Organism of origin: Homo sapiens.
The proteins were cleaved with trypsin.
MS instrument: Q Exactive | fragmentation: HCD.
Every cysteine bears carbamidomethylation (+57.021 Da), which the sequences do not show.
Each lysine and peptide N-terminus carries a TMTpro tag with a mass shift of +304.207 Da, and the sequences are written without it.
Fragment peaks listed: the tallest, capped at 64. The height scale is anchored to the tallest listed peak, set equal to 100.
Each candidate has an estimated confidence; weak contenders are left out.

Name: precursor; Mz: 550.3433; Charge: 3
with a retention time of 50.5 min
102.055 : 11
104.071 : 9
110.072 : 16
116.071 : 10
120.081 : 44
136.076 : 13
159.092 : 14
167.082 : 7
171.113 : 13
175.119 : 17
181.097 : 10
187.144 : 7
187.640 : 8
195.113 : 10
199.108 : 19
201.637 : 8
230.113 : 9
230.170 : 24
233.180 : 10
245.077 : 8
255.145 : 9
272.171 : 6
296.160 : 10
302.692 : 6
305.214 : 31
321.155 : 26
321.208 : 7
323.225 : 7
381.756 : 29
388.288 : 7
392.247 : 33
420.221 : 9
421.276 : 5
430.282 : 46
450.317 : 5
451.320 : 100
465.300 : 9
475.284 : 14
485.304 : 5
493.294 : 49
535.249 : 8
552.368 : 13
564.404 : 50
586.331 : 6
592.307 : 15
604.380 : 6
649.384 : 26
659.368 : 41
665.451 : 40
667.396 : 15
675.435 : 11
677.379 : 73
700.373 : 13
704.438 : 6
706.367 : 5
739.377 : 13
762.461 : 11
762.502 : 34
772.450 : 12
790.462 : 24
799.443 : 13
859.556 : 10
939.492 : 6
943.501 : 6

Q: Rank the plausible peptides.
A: STPSLPPTLK (99%)

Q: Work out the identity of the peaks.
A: 171.113 (int. TP-CO) | 181.097 (int. TP-H2O) | 195.113 (int. PP) | 199.108 (int. TP) | 296.160 (int. PPT) | 305.214 (tag ion) | 381.756 (y4²⁺) | 392.247 (b1) | 421.276 (y5-H2O²⁺) | 430.282 (y5²⁺) | 451.320 (y1) | 465.300 (a2) | 475.284 (b2-H2O) | 493.294 (b2) | 564.404 (y2) | 649.384 (a4) | 659.368 (b4-H2O) | 665.451 (y3) | 677.379 (b4) | 762.502 (y4) | 772.450 (b5-H2O) | 790.462 (b5) | 859.556 (y5)

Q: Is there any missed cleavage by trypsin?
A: Zero.